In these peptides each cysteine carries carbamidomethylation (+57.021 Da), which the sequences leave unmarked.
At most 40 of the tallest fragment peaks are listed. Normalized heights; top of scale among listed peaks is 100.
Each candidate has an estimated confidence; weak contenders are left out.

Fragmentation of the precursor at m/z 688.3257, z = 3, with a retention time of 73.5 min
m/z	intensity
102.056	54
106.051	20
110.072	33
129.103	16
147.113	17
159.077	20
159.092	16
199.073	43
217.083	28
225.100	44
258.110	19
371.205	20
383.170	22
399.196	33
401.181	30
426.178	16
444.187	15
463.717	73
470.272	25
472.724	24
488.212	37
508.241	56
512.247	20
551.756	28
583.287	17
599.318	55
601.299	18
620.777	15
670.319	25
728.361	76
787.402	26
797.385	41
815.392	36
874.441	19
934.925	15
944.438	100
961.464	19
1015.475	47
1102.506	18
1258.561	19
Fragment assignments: 106.051: y1 +S | 401.181: y4 +HSA | 488.212: y5 +S | 601.299: y6 +I | 787.402: y8 +VS | 874.441: y9 +S | 961.464: y10 +S | 371.205: b3 +RVD | 470.272: b4 +V | 599.318: b5 +E | 728.361: b6 +E | 815.392: b7 +S | 944.438: b8 +E | 472.724: b8^2+ | 1015.475: b9 +A | 508.241: b9^2+ | 1102.506: b10 +S | 551.756: b10^2+ | 159.077: y2-18 | 383.170: y4-18 | 583.287: y6-18 | 670.319: y7-18 | 797.385: b7-18 | 399.196: b7-18^2+ | 463.717: b8-18^2+ | 1258.561: b12-18 | 199.073: ES-18 internal | 217.083: ES internal | 225.100: SH internal | 102.056: imm(E) | 110.072: imm(H)
Shortlist:
1. RVDVEESEASSSVSISHSAS (near certain, 99%)
Modified residues: none
Elemental formula: C82H135N25O37
Bonds covered: 14 of 19
Source protein: Lamin-B1 (LMNB1, P20700)
Protein positions: 418-437
Protein's organism: Homo sapiens

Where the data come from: Organism: Homo sapiens. Sample conditions: material: colorectal tissue, microdissected cells (FFPE); clinical group: adenoma. Fragmentation technique: HCD.